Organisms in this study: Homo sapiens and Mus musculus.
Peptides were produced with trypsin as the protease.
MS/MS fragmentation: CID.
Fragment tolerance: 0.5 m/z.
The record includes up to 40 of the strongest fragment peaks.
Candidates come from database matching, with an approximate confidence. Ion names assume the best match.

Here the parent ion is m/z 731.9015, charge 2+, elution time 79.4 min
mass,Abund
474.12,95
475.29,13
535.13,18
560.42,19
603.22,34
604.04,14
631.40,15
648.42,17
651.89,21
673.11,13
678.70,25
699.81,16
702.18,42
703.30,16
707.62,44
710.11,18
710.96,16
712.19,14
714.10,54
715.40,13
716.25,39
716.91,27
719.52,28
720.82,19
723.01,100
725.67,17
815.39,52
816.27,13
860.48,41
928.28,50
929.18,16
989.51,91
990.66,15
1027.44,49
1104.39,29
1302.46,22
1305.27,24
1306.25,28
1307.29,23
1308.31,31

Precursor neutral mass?
The m/z less the proton mass (1.00728), all multiplied by 2, is 1461.788 Da.

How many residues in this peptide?
11 amino acid residues.

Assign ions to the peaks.
474.12 b2, 475.29 b2 isotope, 535.13 y5, 603.22 b3, 604.04 b3 isotope, 648.42 y6, 702.18 b4, 703.30 b4 isotope, 723.01 precursor-H2O 2+, 815.39 b5, 816.27 b5 isotope, 860.48 y8, 928.28 b6, 929.18 b6 isotope, 989.51 y9, 990.66 y9 isotope, 1027.44 b7, 1104.39 y10

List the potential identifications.
[TMT6plex]-EDEVLLVSSSR (confident)

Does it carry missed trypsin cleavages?
There are none.

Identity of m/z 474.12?
The ion b2 gives the peak at m/z 474.12; it corresponds to the first 2 residues (ED), charge 1+.